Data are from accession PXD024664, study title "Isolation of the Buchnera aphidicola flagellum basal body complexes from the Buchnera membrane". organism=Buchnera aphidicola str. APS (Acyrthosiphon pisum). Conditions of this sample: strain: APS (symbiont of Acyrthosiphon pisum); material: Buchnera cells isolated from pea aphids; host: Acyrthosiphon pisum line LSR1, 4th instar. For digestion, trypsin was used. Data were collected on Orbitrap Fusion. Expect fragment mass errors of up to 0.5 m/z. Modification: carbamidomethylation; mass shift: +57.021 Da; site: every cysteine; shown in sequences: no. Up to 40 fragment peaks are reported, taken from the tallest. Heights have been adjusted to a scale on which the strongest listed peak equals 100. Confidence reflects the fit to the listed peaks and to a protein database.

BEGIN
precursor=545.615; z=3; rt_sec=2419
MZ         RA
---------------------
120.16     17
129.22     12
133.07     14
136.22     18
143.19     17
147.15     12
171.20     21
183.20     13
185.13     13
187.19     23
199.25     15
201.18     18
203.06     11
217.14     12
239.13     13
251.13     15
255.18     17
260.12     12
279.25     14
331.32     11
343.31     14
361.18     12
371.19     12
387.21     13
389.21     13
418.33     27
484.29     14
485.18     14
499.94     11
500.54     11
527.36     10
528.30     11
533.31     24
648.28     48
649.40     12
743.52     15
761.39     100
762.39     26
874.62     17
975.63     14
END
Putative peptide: VASELCTIIDDGTIK
Confidence in the match: near certain
Monoisotopic mass: 1633.8233 Da | Share of listed intensity explained: 48% | Stretches of unproven order: V1-A2, S3-E4, L5-C6, T7-I9
What each peak is: {"a2": 143.19, "y1": 147.15, "b2": 171.20, "y2": 260.12, "y3-H2O": 343.31, "y3": 361.18, "b4": 387.21, "y4": 418.33, "y5": 533.31, "y6": 648.28, "y6 iso1": 649.40, "b7 or y7": 761.39, "y8 or b8": 874.62, "y9": 975.63}